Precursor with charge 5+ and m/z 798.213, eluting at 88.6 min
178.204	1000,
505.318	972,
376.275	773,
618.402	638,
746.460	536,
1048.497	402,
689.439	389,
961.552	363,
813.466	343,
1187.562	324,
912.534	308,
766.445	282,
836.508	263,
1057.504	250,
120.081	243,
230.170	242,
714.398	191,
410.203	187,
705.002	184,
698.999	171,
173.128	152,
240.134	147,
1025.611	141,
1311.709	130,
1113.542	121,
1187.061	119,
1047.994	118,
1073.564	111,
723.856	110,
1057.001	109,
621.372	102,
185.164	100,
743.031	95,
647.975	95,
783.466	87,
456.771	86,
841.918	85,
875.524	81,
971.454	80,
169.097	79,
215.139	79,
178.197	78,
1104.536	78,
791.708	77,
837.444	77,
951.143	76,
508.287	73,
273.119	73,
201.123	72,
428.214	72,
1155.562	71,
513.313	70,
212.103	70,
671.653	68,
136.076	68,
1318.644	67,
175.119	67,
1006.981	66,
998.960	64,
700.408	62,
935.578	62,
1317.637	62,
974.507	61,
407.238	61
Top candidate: VISHAISEHVEDAGVHSGDATLM[Oxidation]LPTQTISQGAIEK[TMT6plex] (good)
Mods: oxidation on M23 and a TMT 6/10/11-plex tag on K36
Theoretical neutral mass: 3986.0258 Da
Share of listed intensity explained: 54%
Bond coverage: 15 of 35
Protein: Carbamoyl-phosphate synthase [ammonia], mitochondrial (Cps1, Q8C196)
Location: 1187-1222
Peak assignments:
173.128,internal IS-CO
185.164,a(2)
201.123,internal IS
215.139,internal TL
230.170,intact tag
273.119,internal SQG
376.275,y(1)
428.214,internal PTQT
505.318,y(2)
508.287,b(5)
618.402,y(3)
621.372,b(6)
689.439,y(4)
705.002,b(21) 3+
746.460,y(5)
791.708,b(23) 3+
837.444,b(8)
961.552,y(7)
974.507,b(9)
1047.994,b(21)-H2O 2+
1057.001,b(21) 2+
1057.504,b(21) 2+ 13C
1073.564,b(10)
1104.536,b(22)-H2O 2+
1113.542,b(22) 2+
1187.061,b(23) 2+
1187.562,b(23) 2+ 13C
1317.637,b(12)
1318.644,b(12) 13C

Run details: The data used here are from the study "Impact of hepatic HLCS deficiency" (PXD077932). Material from Mus musculus was analysed. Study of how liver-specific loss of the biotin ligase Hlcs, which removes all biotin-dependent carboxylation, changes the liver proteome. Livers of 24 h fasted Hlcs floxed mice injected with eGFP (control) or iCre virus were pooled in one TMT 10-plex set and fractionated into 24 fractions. Sample conditions: run type: fraction series; material: liver; genotype: Hlcs floxed; time: 24 h fasted; tmt mix: eGFP-injected control and iCre-injected Hlcs liver knockout; fraction: 14. Proteins were digested with trypsin. Tandem mass spectra were obtained on Orbitrap Fusion Lumos by means of HCD fragmentation.